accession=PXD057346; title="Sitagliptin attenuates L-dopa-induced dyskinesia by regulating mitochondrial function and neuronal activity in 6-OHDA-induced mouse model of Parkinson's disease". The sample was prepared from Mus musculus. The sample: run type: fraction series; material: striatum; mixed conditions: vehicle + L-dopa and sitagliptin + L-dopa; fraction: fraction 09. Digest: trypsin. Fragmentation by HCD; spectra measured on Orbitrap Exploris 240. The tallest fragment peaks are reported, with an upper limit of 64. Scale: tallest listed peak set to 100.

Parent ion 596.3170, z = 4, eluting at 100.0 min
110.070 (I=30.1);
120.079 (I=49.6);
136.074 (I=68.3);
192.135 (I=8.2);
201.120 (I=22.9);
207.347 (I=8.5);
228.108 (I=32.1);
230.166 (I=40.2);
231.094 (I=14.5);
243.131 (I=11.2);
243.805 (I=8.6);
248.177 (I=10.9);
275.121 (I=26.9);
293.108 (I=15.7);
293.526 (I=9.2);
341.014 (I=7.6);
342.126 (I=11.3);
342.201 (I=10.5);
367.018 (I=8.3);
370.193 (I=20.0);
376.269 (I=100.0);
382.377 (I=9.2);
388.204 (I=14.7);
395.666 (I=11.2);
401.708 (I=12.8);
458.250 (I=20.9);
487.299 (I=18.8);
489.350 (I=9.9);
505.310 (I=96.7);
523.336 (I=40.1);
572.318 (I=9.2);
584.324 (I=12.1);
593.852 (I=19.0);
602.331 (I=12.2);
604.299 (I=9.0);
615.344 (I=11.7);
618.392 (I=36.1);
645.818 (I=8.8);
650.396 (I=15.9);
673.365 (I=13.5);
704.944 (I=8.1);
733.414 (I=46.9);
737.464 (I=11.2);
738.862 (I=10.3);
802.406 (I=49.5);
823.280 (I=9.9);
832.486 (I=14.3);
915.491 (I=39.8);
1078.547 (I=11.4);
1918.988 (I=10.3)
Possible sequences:
  HHITIAEIYETELVDIEK[TMT6plex] (confidence 0.99)
Calculated mass: 2381.2681 Da
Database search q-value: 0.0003
Protein: Beta-soluble NSF attachment protein (Napb, P28663)
Measured neutral mass: 2381.239 Da
Residues the ladder does not order: T4-I5, T11-L13
Assigned peaks: {"110.070": "imm(H)", "136.074": "imm(Y)", "230.166": "cleaved tag", "231.094": "ET internal", "243.131": "EI internal", "275.121": "b2", "293.108": "YE internal", "370.193": "b3-18", "376.269": "y1", "388.204": "b3", "401.708": "b7^2+", "458.250": "b8^2+", "487.299": "y2-18", "505.310": "y2", "584.324": "b5-18", "602.331": "b5", "604.299": "b10^2+", "618.392": "y3", "645.818": "b11-18^2+", "673.365": "b6", "733.414": "y4", "802.406": "b7", "832.486": "y5", "915.491": "b8", "1078.547": "b9"}